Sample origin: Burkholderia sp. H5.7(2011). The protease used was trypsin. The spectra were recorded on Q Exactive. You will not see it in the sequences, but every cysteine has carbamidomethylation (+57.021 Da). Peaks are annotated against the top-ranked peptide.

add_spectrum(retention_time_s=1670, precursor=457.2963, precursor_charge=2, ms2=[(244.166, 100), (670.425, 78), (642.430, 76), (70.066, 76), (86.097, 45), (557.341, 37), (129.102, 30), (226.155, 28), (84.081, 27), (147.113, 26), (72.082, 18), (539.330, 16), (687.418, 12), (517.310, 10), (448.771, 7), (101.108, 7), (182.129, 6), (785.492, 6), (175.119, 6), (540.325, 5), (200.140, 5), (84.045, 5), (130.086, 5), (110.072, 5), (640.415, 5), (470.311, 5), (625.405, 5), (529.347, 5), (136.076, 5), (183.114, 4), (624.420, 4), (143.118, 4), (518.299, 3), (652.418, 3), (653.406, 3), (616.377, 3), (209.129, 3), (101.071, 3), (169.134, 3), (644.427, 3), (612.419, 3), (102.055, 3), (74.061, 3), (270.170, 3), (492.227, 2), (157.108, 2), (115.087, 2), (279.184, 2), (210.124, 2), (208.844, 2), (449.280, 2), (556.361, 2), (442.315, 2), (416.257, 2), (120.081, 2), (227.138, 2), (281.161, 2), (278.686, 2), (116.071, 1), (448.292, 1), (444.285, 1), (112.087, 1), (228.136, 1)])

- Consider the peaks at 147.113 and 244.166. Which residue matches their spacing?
  It works out to 97.053, which fits proline (P) (residue mass 97.053).

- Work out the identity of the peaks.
  244.166 y2 | 670.425 b6 | 642.430 a6 | 70.066 imm(P) | 86.097 imm(L/I) | 557.341 b5 | 129.102 y1-H2O | 226.155 y2-H2O | 84.081 imm(K-NH3) | 147.113 y1 | 72.082 imm(V) | 539.330 b5-H2O | 101.108 imm(K) | 130.086 y1-NH3 | 470.311 b4 | 529.347 a5 | 652.418 b6-H2O | 74.061 imm(T) | 270.170 b5-H2O++ | 279.184 y5++ | 442.315 a4 | 227.138 y2-NH3 | 448.292 p-H2O++ | 444.285 y4 | 112.087 imm(R-NH3)

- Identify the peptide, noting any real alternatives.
  RVTISLPK
Confidence: near certain
Runners-up: none close

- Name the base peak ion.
  The annotation at m/z 244.166 is y2, which stands for the last 2 residues (PK), charge 1+.

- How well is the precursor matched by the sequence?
  m/z calculated: 457.2951. Resulting error: +2.6 ppm.

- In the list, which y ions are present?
  y1, y2, y4 and y5.